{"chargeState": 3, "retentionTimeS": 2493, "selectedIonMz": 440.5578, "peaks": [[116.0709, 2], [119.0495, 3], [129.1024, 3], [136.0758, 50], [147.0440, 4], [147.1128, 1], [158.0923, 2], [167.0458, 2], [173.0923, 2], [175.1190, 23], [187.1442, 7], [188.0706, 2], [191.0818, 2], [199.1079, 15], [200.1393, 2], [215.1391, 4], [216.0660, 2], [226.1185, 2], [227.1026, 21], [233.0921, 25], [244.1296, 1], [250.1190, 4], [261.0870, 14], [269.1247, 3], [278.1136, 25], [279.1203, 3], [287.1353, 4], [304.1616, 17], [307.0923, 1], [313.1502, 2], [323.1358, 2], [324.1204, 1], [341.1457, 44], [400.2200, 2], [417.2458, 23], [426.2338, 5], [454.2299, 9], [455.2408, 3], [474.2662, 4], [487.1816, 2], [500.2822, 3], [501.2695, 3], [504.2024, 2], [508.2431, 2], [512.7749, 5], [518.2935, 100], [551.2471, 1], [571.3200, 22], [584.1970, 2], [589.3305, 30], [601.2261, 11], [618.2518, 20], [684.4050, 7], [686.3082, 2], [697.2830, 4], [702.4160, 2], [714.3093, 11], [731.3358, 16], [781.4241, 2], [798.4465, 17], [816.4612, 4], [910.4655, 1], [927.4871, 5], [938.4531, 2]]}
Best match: YNPENLATLER (prob. 99%)
Molecular formula: C57H90N16O20
Calculated mass: 1318.6517 Da
Mass error: -0.1 ppm
Source protein: Eukaryotic translation initiation factor 3 subunit K (EIF3K, Q9UBQ5)
Observed mass: 1318.652 Da
Stretches of unproven order: Y1-N2, P3-E4
Annotated peaks: {"y1": 175.1190, "y2": 304.1616, "y3": 417.2458, "y4": 518.2935, "y5": 589.3305, "y6": 702.4160, "y7": 816.4612, "b2": 278.1136, "b5": 618.2518, "b6": 731.3358, "y1-NH3": 158.0923, "y2-NH3": 287.1353, "y3-NH3": 400.2200, "y4-H2O": 500.2822, "y4-NH3": 501.2695, "y5-H2O": 571.3200, "y6-H2O": 684.4050, "y7-H2O": 798.4465, "y8-H2O": 927.4871, "y9-H2O 2+": 512.7749, "b2-NH3": 261.0870, "b4-NH3": 487.1816, "b5-NH3": 601.2261, "b6-NH3": 714.3093, "a2": 250.1190, "AT internal": 173.0923, "TL-CO internal": 187.1442, "PE-CO internal": 199.1079, "TL internal": 215.1391, "PE internal": 227.1026, "NPE-H2O internal": 323.1358, "NPE internal": 341.1457, "PENL internal": 454.2299, "immonium Y": 136.0758}

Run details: Sample organism: Homo sapiens. Proteins were digested with trypsin. Fragmentation: HCD.